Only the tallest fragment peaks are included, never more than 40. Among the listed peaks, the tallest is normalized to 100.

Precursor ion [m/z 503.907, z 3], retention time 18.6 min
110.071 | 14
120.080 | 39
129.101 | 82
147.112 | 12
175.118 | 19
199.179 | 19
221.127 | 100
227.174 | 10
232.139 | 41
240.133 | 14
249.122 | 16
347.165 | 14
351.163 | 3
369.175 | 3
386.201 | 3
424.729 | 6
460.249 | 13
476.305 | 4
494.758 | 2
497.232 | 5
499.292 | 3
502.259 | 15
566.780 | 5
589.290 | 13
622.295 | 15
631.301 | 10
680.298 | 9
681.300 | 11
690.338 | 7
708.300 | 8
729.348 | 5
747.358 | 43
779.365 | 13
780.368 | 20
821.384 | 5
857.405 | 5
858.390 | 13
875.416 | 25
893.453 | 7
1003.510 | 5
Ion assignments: 175.12 [y1 +R], 232.14 [y2 +G], 347.17 [y3 +D], 460.25 [y4 +I], 589.29 [y5 +E], 690.34 [y6 +T], 747.36 [y7 +G], 875.42 [y8 +Q], 1003.51 [y9 +K], 502.26 [y9^2], 566.78 [y10^2 +E], 631.30 [y11^2 +E], 249.12 [b2 +TF], 729.35 [y7-H2O], 857.41 [y8-H2O], 858.39 [y8-NH3], 622.30 [y11-H2O^2], 221.13 [a2], 386.20 [int EKQ], 120.08 [immonium F]
Suggested sequence: TFEEKQGTEIDGR [very high]
Mods: none
Formula: C63H100N18O25
Matched intensity: 62%
Bonds covered: 11 of 12
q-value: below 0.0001
From protein: Nucleolin (NCL, P19338)
Organism: Homo sapiens

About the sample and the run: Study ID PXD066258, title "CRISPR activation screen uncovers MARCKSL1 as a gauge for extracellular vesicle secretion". The sample analysed here came from Homo sapiens. Proteins were proteolysed with trypsin. Note that fragmentation was by HCD.